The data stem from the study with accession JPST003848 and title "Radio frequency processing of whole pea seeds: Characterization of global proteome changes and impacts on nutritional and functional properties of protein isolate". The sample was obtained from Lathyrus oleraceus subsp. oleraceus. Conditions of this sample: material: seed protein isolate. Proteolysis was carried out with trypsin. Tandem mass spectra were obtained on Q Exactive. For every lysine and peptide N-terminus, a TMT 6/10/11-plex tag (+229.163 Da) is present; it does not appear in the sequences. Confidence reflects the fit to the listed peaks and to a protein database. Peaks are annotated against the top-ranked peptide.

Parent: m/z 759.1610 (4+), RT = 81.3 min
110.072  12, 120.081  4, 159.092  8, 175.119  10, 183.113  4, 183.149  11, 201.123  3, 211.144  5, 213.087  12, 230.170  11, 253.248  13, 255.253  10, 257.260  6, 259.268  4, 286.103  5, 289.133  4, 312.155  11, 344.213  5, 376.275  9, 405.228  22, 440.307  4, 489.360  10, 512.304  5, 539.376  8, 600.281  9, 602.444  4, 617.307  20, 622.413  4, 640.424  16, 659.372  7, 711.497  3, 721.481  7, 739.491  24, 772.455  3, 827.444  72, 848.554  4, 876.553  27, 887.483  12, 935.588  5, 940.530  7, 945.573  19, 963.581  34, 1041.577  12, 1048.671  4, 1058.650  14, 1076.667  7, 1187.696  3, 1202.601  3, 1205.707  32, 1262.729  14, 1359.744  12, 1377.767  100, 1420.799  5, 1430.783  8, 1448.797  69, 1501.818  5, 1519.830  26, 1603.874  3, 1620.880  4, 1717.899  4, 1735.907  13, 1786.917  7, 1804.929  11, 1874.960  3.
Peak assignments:
m/z 175.119: y1 +R
m/z 405.228: y3 +VM
m/z 617.307: y5 +PD
m/z 827.444: y7 +PI
m/z 940.530: y8 +L
m/z 1041.577: y9 +T
m/z 440.307: b2 +PL
m/z 539.376: b3 +V
m/z 640.424: b4 +T
m/z 739.491: b5 +V
m/z 876.553: b6 +H
m/z 963.581: b7 +S
m/z 1076.667: b8 +L
m/z 1205.707: b9 +E
m/z 1262.729: b10 +G
m/z 1377.767: b11 +D
m/z 1448.797: b12 +A
m/z 1519.830: b13 +A
m/z 1620.880: b14 +T
m/z 1735.907: b15 +D
m/z 289.133: y2-17
m/z 600.281: y5-17
m/z 622.413: b4-18
m/z 721.481: b5-18
m/z 945.573: b7-18
m/z 1058.650: b8-18
m/z 1187.696: b9-18
m/z 1359.744: b11-18
m/z 1430.783: b12-18
m/z 1501.818: b13-18
m/z 1717.899: b15-18
m/z 1804.929: b16-18
m/z 711.497: a5
m/z 848.554: a6
m/z 935.588: a7
m/z 1048.671: a8
m/z 1420.799: a12
m/z 183.113: int. VT-18
m/z 183.149: int. LP-28
m/z 201.123: int. VT
m/z 211.144: int. LP
m/z 213.087: int. PD
m/z 312.155: int. PDV
m/z 110.072: immonium H
m/z 230.170: intact tag
Suggested sequence: PLVTVHSLEGDAATDSAVTLPIPDVMR 98%
Modifications: only the fixed ones | Formula: C130[13C]4H222N33[15N]O43S | Calculated monoisotopic mass: 3032.6055 Da | Share of listed intensity explained: 85% | Bonds covered: 20 of 26 | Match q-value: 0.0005 | Protein's organism: Pisum sativum | Order not fixed by the main ion series: P1-L2, S16-V18, P21-I22, P23-D24, V25-M26